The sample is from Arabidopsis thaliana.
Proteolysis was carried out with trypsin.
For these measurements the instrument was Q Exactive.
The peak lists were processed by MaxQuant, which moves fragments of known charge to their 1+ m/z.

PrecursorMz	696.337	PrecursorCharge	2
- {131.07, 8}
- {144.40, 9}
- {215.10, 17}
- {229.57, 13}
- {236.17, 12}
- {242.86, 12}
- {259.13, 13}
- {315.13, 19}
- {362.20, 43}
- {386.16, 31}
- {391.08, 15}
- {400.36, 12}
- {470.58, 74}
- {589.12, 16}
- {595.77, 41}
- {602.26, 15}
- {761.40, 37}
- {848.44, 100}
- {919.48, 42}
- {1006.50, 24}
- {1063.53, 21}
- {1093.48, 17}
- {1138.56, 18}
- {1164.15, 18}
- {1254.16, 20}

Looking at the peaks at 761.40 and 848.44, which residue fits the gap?
Observed difference: 87.04. Matching residue: serine (S). Residue mass: 87.03.

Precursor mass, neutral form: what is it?
Taking the proton mass 1.00728 off the m/z and then multiplying by 2 gives 1390.659 Da.

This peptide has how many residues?
Residue count: 14.

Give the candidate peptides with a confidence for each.
[Acetyl]-ATNGSASSAQLSQK 90%

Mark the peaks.
- y3 +SQK, 362.20
- y7, 761.40
- y8 +S, 848.44
- y9 +A, 919.48
- y10 +S, 1006.50
- y11 +G, 1063.53
- b2 +[Acetyl]-AT, 215.10
- b4 +NG, 386.16

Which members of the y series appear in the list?
y3, y7, y8, y9, y10 and y11.